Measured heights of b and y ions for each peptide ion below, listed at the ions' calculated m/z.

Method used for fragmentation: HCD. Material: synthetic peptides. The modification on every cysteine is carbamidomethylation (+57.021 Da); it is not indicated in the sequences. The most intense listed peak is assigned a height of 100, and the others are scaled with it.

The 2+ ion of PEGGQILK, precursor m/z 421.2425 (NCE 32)
147.113 52 y1
227.103 36 b2
260.197 42 y2
284.124 11 b3
341.146 9 b4
373.281 16 y3
469.204 76 b5
501.340 2 y4
558.361 7 y5
582.288 37 b6
615.382 94 y6
695.372 2 b7
744.425 100 y7

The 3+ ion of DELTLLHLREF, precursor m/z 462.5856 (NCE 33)
166.086 24 y1
245.077 90 b2
295.129 6 y2
351.190 100 y5²⁺
358.161 2 b3
407.732 68 y6²⁺
451.230 29 y3
459.209 1 b4
464.274 47 y7²⁺
514.798 97 y8²⁺
564.314 60 y4
571.340 49 y9²⁺
635.861 3 y10²⁺
701.373 91 y5
814.457 53 y6
927.541 19 y7
1028.589 7 y8

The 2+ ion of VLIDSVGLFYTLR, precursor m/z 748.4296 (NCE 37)
175.119 27 y1
213.160 61 b2
288.203 5 y2
389.251 9 y3
552.314 13 y4
699.382 27 y5
812.466 13 y6
869.488 100 y7
968.556 32 y8
1055.588 59 y9
1170.615 67 y10
1283.699 46 y11
1396.783 4 y12

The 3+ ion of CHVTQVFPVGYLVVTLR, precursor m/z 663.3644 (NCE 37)
175.119 25 y1
288.203 9 y2
298.097 31 b2
313.639 5 b5²⁺
363.174 4 b6²⁺
389.251 8 y3
397.165 40 b3
488.319 34 y4
498.213 14 b4
558.842 3 y10²⁺
587.388 48 y5
626.271 65 b5
700.472 29 y6
725.340 95 b6
863.535 24 y7
872.408 35 b7
920.556 100 y8
1019.625 28 y9
1116.678 81 y10
1125.551 3 b10
1263.746 3 y11

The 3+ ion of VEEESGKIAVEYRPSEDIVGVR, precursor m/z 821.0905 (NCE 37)
175.119 55 y1
229.118 79 b2
331.209 9 y3
358.161 21 b3
430.277 10 y4
486.261 6 y9²⁺
487.203 8 b4
543.361 81 y5
645.844 78 y11²⁺
658.388 11 y6
710.365 20 y12²⁺
759.899 24 y13²⁺
795.418 91 y14²⁺
851.960 100 y15²⁺
872.436 7 b8
916.007 16 y16²⁺
944.518 54 y17²⁺
971.516 60 y9
988.034 75 y18²⁺
1052.555 31 y19²⁺
1117.077 38 y20²⁺
1181.598 9 y21²⁺

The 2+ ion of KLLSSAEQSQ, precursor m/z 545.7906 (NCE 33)
147.076 100 y1
234.108 72 y2
242.186 7 b2
355.270 22 b3
362.167 7 y3
365.211 6 b7²⁺
429.240 2 b8²⁺
442.302 8 b4
472.756 5 b9²⁺
529.334 8 b5
562.247 1 y5
600.372 20 b6
729.414 28 b7
736.311 2 y7
849.395 1 y8
857.473 26 b8
944.505 16 b9

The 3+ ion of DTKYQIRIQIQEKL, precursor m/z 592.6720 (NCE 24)
132.102 23 y1
217.082 11 b2
260.197 16 y2
345.177 4 b3
508.240 7 b4
514.317 4 y8²⁺
570.859 5 y9²⁺
573.817 9 b9²⁺
630.359 18 b10²⁺
634.888 18 y10²⁺
694.388 27 b11²⁺
716.420 100 y11²⁺
758.910 61 b12²⁺
780.467 30 y12²⁺
822.957 14 b13²⁺

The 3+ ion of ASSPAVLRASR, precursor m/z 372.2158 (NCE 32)
159.076 10 b2
175.119 13 y1
262.151 2 y2
301.690 4 y5²⁺
333.188 5 y3
351.224 21 y6²⁺
386.743 54 y7²⁺
391.730 3 b8²⁺
435.269 100 y8²⁺
478.785 65 y9²⁺
489.289 1 y4
522.301 49 y10²⁺
602.373 2 y5
701.442 2 y6
772.479 1 y7
782.452 2 b8
869.532 1 y8

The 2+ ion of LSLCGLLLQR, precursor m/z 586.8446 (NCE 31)
175.119 11 y1
201.123 24 b2
303.178 12 y2
314.207 3 b3
416.262 23 y3
430.245 20 y7²⁺
474.238 1 b4
486.787 17 y8²⁺
529.346 33 y4
531.260 2 b5
642.430 14 y5
644.344 3 b6
699.451 94 y6
757.428 2 b7
859.482 100 y7
972.566 34 y8
1059.598 24 y9

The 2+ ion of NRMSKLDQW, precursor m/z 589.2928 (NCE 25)
205.097 15 y1
271.151 12 b2
333.156 42 y2
402.192 9 b3
423.219 23 b7²⁺
448.183 13 y3
487.248 65 b8²⁺
489.224 17 b4
561.267 8 y4
617.319 26 b5
689.362 7 y5
730.403 48 b6
776.394 6 y6
845.430 100 b7
907.434 13 y7
973.488 14 b8